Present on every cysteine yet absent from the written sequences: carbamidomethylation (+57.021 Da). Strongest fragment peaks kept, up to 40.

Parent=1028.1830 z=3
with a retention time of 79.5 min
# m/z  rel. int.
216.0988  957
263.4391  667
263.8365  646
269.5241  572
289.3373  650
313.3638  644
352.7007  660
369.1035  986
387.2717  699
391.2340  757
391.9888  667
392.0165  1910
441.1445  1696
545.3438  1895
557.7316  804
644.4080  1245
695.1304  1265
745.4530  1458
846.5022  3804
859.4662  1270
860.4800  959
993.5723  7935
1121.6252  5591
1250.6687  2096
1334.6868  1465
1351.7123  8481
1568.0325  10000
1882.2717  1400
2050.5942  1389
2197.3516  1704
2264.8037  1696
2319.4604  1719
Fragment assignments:
216.0988 → int(SQ)
387.2717 → y3
545.3438 → y5
644.4080 → y6
745.4530 → y7
846.5022 → y8
993.5723 → y9
1121.6252 → y10
1250.6687 → y11
1334.6868 → y12-NH3
1351.7123 → y12
Proposed peptides:
- SNSGKVDEITDGISQSLTEQFTTVASIVR - high
Modifications: none | Theoretical neutral mass: 3081.5466 Da | Mass error: -6.3 ppm | Matched intensity: 53% | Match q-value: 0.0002 | Observed mass: 3081.527 Da | Residues the ladder does not order: S1-L17, A25-S26, I27-R29

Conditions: Sample: Schistosoma mansoni. The sample: material: esophageal fragment; time: adult, 45 days after mouse infection. Protease: trypsin.